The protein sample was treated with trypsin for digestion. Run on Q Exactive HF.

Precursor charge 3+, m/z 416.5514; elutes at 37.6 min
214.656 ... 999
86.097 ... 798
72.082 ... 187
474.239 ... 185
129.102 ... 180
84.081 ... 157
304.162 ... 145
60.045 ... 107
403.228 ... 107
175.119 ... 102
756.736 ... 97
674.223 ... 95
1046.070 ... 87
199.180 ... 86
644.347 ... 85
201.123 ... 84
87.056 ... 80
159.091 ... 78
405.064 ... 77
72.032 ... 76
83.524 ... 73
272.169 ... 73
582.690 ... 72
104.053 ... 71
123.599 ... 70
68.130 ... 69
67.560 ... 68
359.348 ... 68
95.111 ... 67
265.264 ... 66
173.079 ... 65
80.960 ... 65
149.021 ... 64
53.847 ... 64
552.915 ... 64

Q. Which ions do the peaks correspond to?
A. {"y1 +R": 175.119, "y2 +E": 304.162, "y3 +V": 403.228, "b4": 474.239, "b6 +LG": 644.347, "immonium S": 60.045, "immonium V": 72.082, "immonium K-NH3": 84.081, "immonium L/I": 86.097, "immonium N": 87.056, "immonium M": 104.053}

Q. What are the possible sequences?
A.
  KVMDLGSNVER (almost certain, 99%)

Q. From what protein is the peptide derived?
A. 6-phosphogluconate dehydrogenase NADP-binding domain-containing protein (CNAG_01492, J9VTW1), residues 235 to 245.